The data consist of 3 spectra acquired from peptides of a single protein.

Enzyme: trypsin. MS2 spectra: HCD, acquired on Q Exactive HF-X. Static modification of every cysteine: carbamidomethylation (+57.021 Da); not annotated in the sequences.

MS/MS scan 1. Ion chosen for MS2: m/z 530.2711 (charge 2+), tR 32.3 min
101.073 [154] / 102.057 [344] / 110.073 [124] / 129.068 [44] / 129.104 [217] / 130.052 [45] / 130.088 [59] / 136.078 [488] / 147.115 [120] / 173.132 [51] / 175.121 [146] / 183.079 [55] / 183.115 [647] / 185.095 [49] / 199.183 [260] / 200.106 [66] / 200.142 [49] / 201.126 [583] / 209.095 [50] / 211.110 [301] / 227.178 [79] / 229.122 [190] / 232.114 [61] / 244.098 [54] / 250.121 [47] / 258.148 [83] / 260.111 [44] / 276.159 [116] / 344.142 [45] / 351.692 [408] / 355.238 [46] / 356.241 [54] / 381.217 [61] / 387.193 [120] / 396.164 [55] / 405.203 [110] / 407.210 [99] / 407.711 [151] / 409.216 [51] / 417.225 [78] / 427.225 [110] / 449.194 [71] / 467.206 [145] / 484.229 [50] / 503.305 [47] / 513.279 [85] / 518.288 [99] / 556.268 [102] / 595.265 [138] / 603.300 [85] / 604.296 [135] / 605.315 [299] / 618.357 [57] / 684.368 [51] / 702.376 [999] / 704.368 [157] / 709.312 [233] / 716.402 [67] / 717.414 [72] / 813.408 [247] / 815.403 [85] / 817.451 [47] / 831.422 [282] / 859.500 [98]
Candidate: EVEPSLEEK
Est. probability: 99%
Other contenders: n/a
Peak identities: 102.057: a(1) | 129.104: y(1)-H2O | 130.088: y(1)-NH3 | 147.115: y(1) | 185.095: internal-PS | 201.126: a(2) | 211.110: b(2)-H2O | 229.122: b(2) | 258.148: y(2)-H2O | 276.159: y(2) | 351.692: y(6)++ | 387.193: y(3)-H2O | 405.203: y(3) | 407.210: y(7)-H2O++ | 427.225: internal-EPSL | 518.288: y(4) | 556.268: internal-PSLEE | 605.315: y(5) | 684.368: y(6)-H2O | 702.376: y(6) | 813.408: y(7)-H2O | 831.422: y(7)

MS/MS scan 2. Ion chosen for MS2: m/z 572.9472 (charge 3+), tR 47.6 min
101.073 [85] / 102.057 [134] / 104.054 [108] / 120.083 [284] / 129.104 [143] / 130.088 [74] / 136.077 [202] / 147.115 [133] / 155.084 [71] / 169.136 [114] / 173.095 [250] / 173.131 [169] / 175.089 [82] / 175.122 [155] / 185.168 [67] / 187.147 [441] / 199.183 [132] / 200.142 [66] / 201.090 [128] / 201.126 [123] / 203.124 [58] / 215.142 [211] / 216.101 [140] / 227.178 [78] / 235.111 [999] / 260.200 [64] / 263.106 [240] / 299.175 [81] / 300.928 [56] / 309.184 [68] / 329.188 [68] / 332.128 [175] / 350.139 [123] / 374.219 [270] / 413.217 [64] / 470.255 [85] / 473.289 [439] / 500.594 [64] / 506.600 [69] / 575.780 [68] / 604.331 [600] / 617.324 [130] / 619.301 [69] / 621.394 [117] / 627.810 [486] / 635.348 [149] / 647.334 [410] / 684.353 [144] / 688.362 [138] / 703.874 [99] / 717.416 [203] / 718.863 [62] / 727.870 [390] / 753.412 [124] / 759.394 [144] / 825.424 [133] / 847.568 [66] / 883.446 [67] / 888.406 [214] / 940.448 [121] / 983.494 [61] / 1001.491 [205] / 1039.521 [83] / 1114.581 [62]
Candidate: DFSISQVDHAFGTHR
Est. probability: 99%
Other contenders: n/a
Peak identities: 101.073: immonium Q | 120.083: immonium F | 175.122: y(1) | 235.111: a(2) | 263.106: b(2) | 329.188: internal-ISQ | 332.128: b(3)-H2O | 350.139: b(3) | 413.217: y(7)++ | 470.255: y(4) | 575.780: y(10)-NH3++ | 617.324: y(5) | 619.301: y(11)-NH3++ | 627.810: y(11)++ | 684.353: y(12)++ | 688.362: y(6) | 718.863: y(13)-H2O++ | 727.870: y(13)++ | 825.424: y(7) | 940.448: y(8) | 1039.521: y(9)

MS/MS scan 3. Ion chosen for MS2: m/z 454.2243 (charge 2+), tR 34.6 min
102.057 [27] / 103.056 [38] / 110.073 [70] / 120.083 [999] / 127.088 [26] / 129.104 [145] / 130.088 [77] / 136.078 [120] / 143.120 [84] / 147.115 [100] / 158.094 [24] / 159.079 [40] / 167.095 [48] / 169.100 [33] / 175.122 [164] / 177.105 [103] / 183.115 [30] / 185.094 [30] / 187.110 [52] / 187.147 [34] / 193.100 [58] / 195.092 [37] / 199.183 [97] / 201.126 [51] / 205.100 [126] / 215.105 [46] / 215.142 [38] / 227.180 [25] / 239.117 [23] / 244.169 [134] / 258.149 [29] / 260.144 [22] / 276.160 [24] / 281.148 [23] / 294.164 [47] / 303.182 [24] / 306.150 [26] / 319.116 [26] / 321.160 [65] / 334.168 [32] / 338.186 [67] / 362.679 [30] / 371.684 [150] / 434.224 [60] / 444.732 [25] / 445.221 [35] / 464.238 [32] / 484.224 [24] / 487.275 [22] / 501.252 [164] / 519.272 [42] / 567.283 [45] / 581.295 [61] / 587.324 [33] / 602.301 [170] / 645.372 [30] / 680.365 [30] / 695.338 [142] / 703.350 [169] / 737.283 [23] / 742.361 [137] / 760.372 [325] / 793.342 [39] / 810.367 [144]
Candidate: FGTTYYR
Est. probability: 99%
Other contenders: n/a
Peak identities: 120.083: immonium F | 136.078: immonium Y | 158.094: y(1)-NH3 | 159.079: internal-GT | 175.122: y(1) | 177.105: a(2) | 205.100: b(2) | 306.150: b(3) | 321.160: y(2)-NH3 | 338.186: y(2) | 371.684: y(6)-H2O++ | 445.221: precursor-H2O++ | 484.224: y(3)-NH3 | 501.252: y(3) | 602.301: y(4) | 703.350: y(5) | 742.361: y(6)-H2O | 760.372: y(6)

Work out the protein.
Transglycosylase domain-containing protein (RAK27_06790, A0AAW9JXX1, Carnobacterium maltaromaticum).

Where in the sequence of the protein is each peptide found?
EVEPSLEEK (111-119), FGTTYYR (598-604), DFSISQVDHAFGTHR (652-666).

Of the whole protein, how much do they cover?
Coverage 3% (31/1100 residues).